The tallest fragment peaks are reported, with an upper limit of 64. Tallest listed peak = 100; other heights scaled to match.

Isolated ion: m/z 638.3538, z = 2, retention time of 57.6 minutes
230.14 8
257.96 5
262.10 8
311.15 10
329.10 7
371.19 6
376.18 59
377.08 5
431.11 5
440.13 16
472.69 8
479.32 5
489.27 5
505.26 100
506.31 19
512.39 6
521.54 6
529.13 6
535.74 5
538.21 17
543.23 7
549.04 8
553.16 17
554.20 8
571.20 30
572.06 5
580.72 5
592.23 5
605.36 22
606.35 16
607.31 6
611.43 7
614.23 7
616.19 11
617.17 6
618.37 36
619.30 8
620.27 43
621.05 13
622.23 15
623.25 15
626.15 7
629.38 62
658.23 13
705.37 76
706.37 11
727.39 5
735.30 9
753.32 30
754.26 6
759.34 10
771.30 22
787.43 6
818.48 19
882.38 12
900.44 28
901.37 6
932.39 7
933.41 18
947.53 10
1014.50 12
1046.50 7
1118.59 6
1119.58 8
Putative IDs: {"EAQELSLEK[TMT6plex]": "99%"}
Modifications: a TMT 6/10/11-plex tag on K9
Formula: C52[13C]4H95N12[15N]O20
Theoretical neutral mass: 1274.6921 Da
Species: Homo sapiens
Order not shown by the fragments: E1-A2
Peaks accounted for: 311.15 b3-H2O, 329.10 b3, 376.18 y1, 377.08 y1 13C, 440.13 b4-H2O, 505.26 y2, 506.31 y2 13C, 538.21 y7²⁺, 543.23 a5, 553.16 b5-H2O, 571.20 b5, 572.06 b5 13C, 618.37 y3, 619.30 y3 13C, 629.38 p-H2O²⁺, 658.23 b6, 705.37 y4, 706.37 y4 13C, 753.32 b7-H2O, 771.30 b7, 818.48 y5, 882.38 b8-H2O, 900.44 b8, 901.37 b8 13C, 947.53 y6

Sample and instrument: The sample is from Homo sapiens. Sample details: strain: SH-SY5Y; material: cell lysate; extract: streptavidin enrichment of probe-labelled proteins. Digestion: trypsin. Spectra from Orbitrap Fusion Lumos, fragmentation method CID. MS2 resolution: low (0.5 m/z tolerance).